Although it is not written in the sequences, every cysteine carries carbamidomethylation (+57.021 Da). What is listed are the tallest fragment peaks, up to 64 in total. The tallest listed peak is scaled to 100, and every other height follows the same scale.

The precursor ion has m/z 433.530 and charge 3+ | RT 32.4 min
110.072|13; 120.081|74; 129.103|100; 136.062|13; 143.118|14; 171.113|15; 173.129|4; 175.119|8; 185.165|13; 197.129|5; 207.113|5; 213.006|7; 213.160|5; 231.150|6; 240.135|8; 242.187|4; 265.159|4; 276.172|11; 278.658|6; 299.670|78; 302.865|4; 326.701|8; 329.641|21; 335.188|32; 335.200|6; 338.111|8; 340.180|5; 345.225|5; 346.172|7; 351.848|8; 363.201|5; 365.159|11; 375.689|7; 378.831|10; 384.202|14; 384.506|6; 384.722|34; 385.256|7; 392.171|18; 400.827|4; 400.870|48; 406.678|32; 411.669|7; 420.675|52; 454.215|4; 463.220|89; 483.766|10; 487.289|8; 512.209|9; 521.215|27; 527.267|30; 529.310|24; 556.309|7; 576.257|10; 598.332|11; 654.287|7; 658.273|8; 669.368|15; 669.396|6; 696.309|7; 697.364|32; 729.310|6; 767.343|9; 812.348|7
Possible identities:
- FKLT(ph)AHEGCR (high)
Modifications: phosphorylation on T4
Matched intensity: 40%
Bonds covered: 7 of 9
Protein: Lethal(2) giant larvae protein homolog 1 (LLGL1, Q15334)
Location: 847-856
Observed mass: 1297.568 Da
Residues whose order the peaks leave open: L3-T4, G8-C9
Identified fragments:
175.119 y1
392.171 y3
521.215 y4
658.273 y5
329.641 y5²⁺
729.310 y6
365.159 y6²⁺
512.209 y8²⁺
576.257 y9²⁺
384.506 y9³⁺
276.172 b2
812.348 y7-H3PO4
406.678 y7-H3PO4²⁺
463.220 y8-H3PO4²⁺
527.267 y9-H3PO4²⁺
400.870 prec-H3PO4³⁺
110.072 immonium H
120.081 immonium F

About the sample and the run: Taxon: Homo sapiens. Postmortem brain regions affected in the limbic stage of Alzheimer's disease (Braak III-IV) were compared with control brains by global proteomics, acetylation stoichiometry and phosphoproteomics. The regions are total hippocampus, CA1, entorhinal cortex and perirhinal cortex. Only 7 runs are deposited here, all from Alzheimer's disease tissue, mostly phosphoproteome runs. Conditions of this sample: material: brain tissue, entorhinal cortex; clinical group: Alzheimer's disease (Braak stage III-IV); extract: Fe(III)-IMAC phosphopeptide enrichment. Enzymatic digestion was performed using trypsin. The measurements used Q Exactive HF as the mass spectrometer and HCD for fragmentation.